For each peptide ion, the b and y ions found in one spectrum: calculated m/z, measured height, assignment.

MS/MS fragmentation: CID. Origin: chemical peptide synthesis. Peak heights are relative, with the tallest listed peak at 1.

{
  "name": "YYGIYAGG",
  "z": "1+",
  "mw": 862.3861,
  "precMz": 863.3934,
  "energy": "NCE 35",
  "m_z": [327.134,367.161,384.155,480.245,497.239,537.267,660.303,700.330,731.340,788.361],
  "rel": [0.04,0.10,0.10,0.02,0.16,0.06,0.34,0.02,1.00,0.30],
  "annotation": ["b2","y4","b3","y5","b4","y6","b5","y7","b6","b7"]
}

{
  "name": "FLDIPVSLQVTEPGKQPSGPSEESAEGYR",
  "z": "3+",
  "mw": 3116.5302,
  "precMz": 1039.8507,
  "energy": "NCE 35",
  "m_z": [376.187,489.271,683.299,888.413,952.935,1003.458,1117.022,1173.564,1217.080,1218.618,1266.614,1342.725,1365.592,1371.683,1429.196],
  "rel": [0.29,0.14,0.21,1.00,0.14,0.29,0.21,0.14,0.29,0.43,0.14,0.14,0.14,0.14,0.43],
  "annotation": ["b3","b4","y13²⁺","y17²⁺","y18²⁺","y19²⁺","y21²⁺","y22²⁺","y23²⁺","b23²⁺","y24²⁺","b12","y13","y26²⁺","y27²⁺"]
}

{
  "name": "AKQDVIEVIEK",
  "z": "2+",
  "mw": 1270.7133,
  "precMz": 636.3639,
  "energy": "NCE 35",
  "m_z": [200.139,276.155,328.198,365.721,389.239,392.714,443.225,488.308,498.790,536.798,542.293,563.311,600.845,617.350,655.377,730.435,784.420,829.503,883.488,944.530,996.572,1072.589,1125.615],
  "rel": [0.11,0.06,0.13,0.30,0.08,0.01,0.14,0.15,0.03,0.03,0.17,0.02,0.22,0.21,0.13,0.40,0.12,0.24,0.10,0.51,0.14,1.00,0.13],
  "annotation": ["b2","y2","b3","y6²⁺","y3","b7²⁺","b4","y4","b9²⁺","y9²⁺","b5","b10²⁺","y10²⁺","y5","b6","y6","b7","y7","b8","y8","b9","y9","b10"]
}

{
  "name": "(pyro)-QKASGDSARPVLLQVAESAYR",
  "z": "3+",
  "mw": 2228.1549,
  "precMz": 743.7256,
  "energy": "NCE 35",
  "m_z": [240.134,311.171,338.182,348.669,398.203,409.219,442.715,455.225,462.233,491.241,496.251,518.775,540.775,570.252,597.317,624.851,625.294,653.859,657.284,673.377,696.331,717.889,728.321,751.428,767.423,786.946,795.400,802.941,830.462,867.463,884.422,887.976,910.979,916.487,923.458,946.497,960.003,995.521,1028.029,1036.542,1080.543,1149.626,1193.627,1306.711,1345.747],
  "rel": [0.07,0.06,0.05,0.01,0.04,0.06,0.06,0.01,0.01,0.01,0.26,0.02,0.13,0.17,0.30,0.05,0.41,0.42,0.03,0.07,1.00,0.73,0.03,0.06,0.15,0.11,0.69,0.19,0.53,0.12,0.16,0.23,0.06,0.43,0.42,0.03,0.49,0.65,0.03,0.15,0.10,0.05,0.09,0.10,0.03],
  "annotation": ["b2","b3","y2","y6²⁺","b4","y3","b9²⁺","b5","y8²⁺","b10²⁺","y4","y9²⁺","b11²⁺","b6","b12²⁺","y11²⁺","y5","b13²⁺","b7","y12²⁺","y6","b14²⁺","b8","y13²⁺","b15²⁺","y14²⁺","y7","b16²⁺","y15²⁺","b17²⁺","b9","y16²⁺","b18²⁺","y17²⁺","y8","b19²⁺","y18²⁺","y19²⁺","b20²⁺","y9","b11","y10","b12","b13","y12"]
}

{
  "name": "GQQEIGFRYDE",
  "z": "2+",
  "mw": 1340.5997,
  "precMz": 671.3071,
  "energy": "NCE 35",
  "m_z": [263.087,314.146,426.151,443.188,450.217,458.735,540.267,556.273,578.767,582.252,597.781,613.294,642.796,729.320,760.362,786.342,899.426,916.464,1028.468,1079.527,1156.527,1194.554],
  "rel": [0.07,0.06,0.17,0.13,0.02,0.03,0.09,0.36,0.31,0.40,0.45,0.13,0.11,0.21,0.21,1.00,0.33,0.30,0.18,0.16,0.14,0.04],
  "annotation": ["y2","b3","y3","b4","y7²⁺","b8²⁺","b9²⁺","b5","y9²⁺","y4","b10²⁺","b6","y10²⁺","y5","b7","y6","y7","b8","y8","b9","y9","b10"]
}

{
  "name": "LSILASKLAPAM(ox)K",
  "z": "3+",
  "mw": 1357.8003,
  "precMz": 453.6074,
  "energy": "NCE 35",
  "m_z": [147.113,183.096,201.123,231.623,267.141,294.148,314.207,323.683,357.231,365.185,387.731,413.773,427.292,431.247,462.238,466.765,498.329,523.307,533.275,579.849,585.361,606.855,623.365,646.359,713.456,826.540,897.577],
  "rel": [0.02,0.02,0.18,0.17,0.05,0.02,0.06,0.04,0.08,0.04,0.03,0.12,0.10,0.12,0.66,0.33,0.06,0.67,0.16,1.00,0.06,0.02,0.94,0.10,0.08,0.08,0.07],
  "annotation": ["y1","y3²⁺","b2","y4²⁺","y5²⁺","y2","b3","y6²⁺","b7²⁺","y3","y7²⁺","b8²⁺","b4","y8²⁺","y4","y9²⁺","b5","y10²⁺","y5","y11²⁺","b6","b12²⁺","y12²⁺","y6","b7","b8","b9"]
}

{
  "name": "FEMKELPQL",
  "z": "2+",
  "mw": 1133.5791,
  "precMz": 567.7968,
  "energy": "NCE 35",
  "m_z": [260.160,277.118,357.213,408.159,438.220,470.297,494.263,502.250,536.254,599.340,665.296,727.435,778.380,858.475,875.433,987.518,1003.492],
  "rel": [0.04,0.24,0.83,0.04,0.04,0.05,0.13,1.00,0.04,0.01,0.05,0.14,1.00,0.38,0.07,0.02,0.08],
  "annotation": ["y2","b2","y3","b3","b7²⁺","y4","y8²⁺","b8²⁺","b4","y5","b5","y6","b6","y7","b7","y8","b8"]
}

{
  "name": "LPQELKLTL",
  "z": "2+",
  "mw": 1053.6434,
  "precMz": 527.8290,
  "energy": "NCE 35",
  "m_z": [211.144,233.150,339.203,346.234,355.216,422.761,462.282,468.245,471.287,474.329,581.329,587.413,709.424,716.455,822.508,844.514,923.556,941.567],
  "rel": [0.03,0.07,0.02,0.02,0.02,0.05,0.16,0.05,1.00,0.05,0.06,0.05,0.05,0.07,0.08,0.08,0.03,0.03],
  "annotation": ["b2","y2","b3","y3","b6²⁺","y7²⁺","b8²⁺","b4","y8²⁺","y4","b5","y5","b6","y6","b7","y7","b8","y8"]
}

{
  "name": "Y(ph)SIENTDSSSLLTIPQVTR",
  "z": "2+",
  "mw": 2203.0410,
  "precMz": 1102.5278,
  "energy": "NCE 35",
  "m_z": [600.346,713.430,814.478,903.313,927.562,1040.646,1077.377,1127.678,1214.710,1277.493,1301.742,1390.577,1416.769,1491.625,1517.817,1604.709,1631.860],
  "rel": [1.00,0.18,0.20,0.02,0.11,0.03,0.01,0.04,0.02,0.03,0.03,0.07,0.02,0.04,0.01,0.22,0.02],
  "annotation": ["y5","y6","y7","b7","y8","y9","b9","y10","y11","b11","y12","b12","y13","b13","y14","b14","y15"]
}

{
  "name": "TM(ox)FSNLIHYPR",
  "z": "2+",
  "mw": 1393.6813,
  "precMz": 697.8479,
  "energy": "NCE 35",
  "m_z": [249.090,272.172,396.159,435.235,500.272,572.294,573.806,597.234,610.792,647.324,685.378,710.318,798.462,823.402,912.505,960.461,999.537,1123.524,1146.605,1220.577],
  "rel": [0.11,0.42,0.05,0.89,0.11,1.00,0.53,0.05,0.11,0.16,0.63,0.11,0.21,0.16,0.16,0.58,0.32,0.53,0.53,0.05],
  "annotation": ["b2","y2","b3","y3","y8²⁺","y4","y9²⁺","b5","b10²⁺","y10²⁺","y5","b6","y6","b7","y7","b8","y8","b9","y9","b10"]
}

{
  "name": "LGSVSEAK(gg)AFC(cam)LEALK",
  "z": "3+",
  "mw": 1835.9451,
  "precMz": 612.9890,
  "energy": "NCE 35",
  "m_z": [258.145,260.197,331.234,357.213,367.199,440.733,443.735,444.245,460.277,476.252,479.254,552.788,573.361,597.321,632.803,644.325,689.345,697.361,733.391,740.877,753.867,789.385,790.411,833.927,845.927,862.438,880.460,886.463,951.497,957.500,1104.568],
  "rel": [0.04,0.03,0.09,0.07,0.04,0.23,0.04,0.04,0.09,0.10,0.05,0.09,0.24,0.19,0.19,0.07,0.05,0.11,0.46,1.00,0.02,0.06,0.22,0.81,0.12,0.59,0.26,0.07,0.16,0.07,0.02],
  "annotation": ["b3","y2","y3","b4","y6²⁺","y7²⁺","b8²⁺","b5","y4","y8²⁺","b9²⁺","b10²⁺","y5","y9²⁺","b11²⁺","b7","b12²⁺","y11²⁺","y6","y12²⁺","b13²⁺","b14²⁺","y13²⁺","y14²⁺","b15²⁺","y15²⁺","y7","b8","y8","b9","b10"]
}

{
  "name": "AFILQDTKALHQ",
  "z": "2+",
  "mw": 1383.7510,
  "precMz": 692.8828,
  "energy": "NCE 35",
  "m_z": [219.113,284.135,332.197,397.219,445.281,459.258,468.257,470.746,527.288,551.319,573.340,583.830,596.352,619.848,657.364,697.399,789.414,812.426,917.509,940.485,988.546,1053.569,1101.630,1166.653,1238.689],
  "rel": [0.15,0.30,0.39,0.08,0.21,0.03,0.25,0.13,0.38,0.13,0.13,0.72,0.18,1.00,0.28,0.08,0.13,0.64,0.10,0.52,0.20,0.43,0.82,0.08,0.31],
  "annotation": ["b2","y2","b3","y3","b4","b8²⁺","y4","y8²⁺","y9²⁺","b10²⁺","b5","y10²⁺","y5","b11²⁺","y11²⁺","y6","b7","y7","b8","y8","b9","y9","b10","y10","b11"]
}